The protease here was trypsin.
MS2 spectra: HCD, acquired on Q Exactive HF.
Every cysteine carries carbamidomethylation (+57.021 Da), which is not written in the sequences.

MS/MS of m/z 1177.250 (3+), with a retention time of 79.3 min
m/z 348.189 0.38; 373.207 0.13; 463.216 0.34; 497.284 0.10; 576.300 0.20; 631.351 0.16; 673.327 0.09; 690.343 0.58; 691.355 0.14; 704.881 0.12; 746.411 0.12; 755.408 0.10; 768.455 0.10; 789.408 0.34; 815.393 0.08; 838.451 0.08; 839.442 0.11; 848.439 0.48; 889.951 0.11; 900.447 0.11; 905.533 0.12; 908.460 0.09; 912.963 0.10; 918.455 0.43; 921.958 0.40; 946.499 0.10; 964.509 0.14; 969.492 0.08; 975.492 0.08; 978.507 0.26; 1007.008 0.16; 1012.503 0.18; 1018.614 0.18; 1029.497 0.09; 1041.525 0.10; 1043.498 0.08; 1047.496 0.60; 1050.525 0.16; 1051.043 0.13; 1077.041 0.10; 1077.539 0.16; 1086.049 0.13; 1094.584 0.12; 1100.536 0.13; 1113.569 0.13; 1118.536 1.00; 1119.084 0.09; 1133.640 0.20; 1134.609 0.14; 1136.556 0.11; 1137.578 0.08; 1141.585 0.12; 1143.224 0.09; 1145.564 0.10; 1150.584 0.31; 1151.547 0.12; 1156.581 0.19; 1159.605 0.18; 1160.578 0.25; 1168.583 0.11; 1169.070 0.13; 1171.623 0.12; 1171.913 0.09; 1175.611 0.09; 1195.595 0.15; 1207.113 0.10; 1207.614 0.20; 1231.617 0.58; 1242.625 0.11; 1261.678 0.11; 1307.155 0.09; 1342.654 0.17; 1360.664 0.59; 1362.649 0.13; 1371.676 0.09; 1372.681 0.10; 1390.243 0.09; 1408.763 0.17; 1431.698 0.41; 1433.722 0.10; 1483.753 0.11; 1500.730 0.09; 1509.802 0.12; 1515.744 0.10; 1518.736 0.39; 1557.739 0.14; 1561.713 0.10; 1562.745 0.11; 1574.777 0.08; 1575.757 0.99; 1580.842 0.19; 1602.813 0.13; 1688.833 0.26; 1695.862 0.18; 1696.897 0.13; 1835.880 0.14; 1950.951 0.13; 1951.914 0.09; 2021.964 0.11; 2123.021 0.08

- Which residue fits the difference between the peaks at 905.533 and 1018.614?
  The gap equals 113.081 and corresponds to leucine or isoleucine (L/I), which has a residue mass of 113.084.

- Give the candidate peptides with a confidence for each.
  TIGTKPVAHIDQFTADM[Oxidation]LGSAELAEEVNLNGSGK
Certainty: 0.99

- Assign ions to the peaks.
  348.189 -> y4, 373.207 -> b4, 631.351 -> b12(2+), 704.881 -> b13(2+), 746.411 -> b14-H2O(2+), 755.408 -> b14(2+), 768.455 -> b8, 839.442 -> b16-H2O(2+), 848.439 -> b16(2+), 900.447 -> y9-NH3, 905.533 -> b9, 912.963 -> b17-H2O(2+), 921.958 -> b17(2+), 969.492 -> b18-H2O(2+), 978.507 -> b18(2+), 1007.008 -> b19(2+), 1018.614 -> b10, 1029.497 -> y10-NH3, 1041.525 -> b20-H2O(2+), 1050.525 -> b20(2+), 1077.041 -> b21-H2O(2+), 1077.539 -> b21-NH3(2+), 1086.049 -> b21(2+), 1100.536 -> y11-NH3, 1133.640 -> b11, 1150.584 -> b22(2+), 1207.113 -> b23(2+), 1207.614 -> b23(2+) 13C, 1242.625 -> b24(2+), 1261.678 -> b12, 1307.155 -> b25(2+), 1342.654 -> y13-NH3, 1362.649 -> b26-H2O(2+), 1371.676 -> b26(2+), 1408.763 -> b13, 1500.730 -> y15-NH3, 1509.802 -> b14, 1557.739 -> y16-NH3, 1574.777 -> y16, 1580.842 -> b15, 1695.862 -> b16